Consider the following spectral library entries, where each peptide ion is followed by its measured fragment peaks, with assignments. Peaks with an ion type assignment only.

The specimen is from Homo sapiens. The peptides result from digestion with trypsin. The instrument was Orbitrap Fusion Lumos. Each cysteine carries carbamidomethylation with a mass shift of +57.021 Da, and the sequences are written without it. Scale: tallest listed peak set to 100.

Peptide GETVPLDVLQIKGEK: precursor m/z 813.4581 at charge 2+
1239.727=100 y11;
270.108=44 b3-18;
288.119=41 b3;
620.368=21 y11^2;
369.176=19 b4-18;
187.070=15 b2;
1029.588=15 y9;
326.171=14 PLD internal;
666.384=13 PLDVLQ internal;
815.506=10 y7;
574.355=10 y5;
147.112=9 y1;
461.271=9 y4;
1142.680=8 y10;
159.077=7 a2;
333.176=7 y3;
425.237=7 VPLD internal;
914.571=6 y8;
702.416=5 y6
Conf.: very high, 99%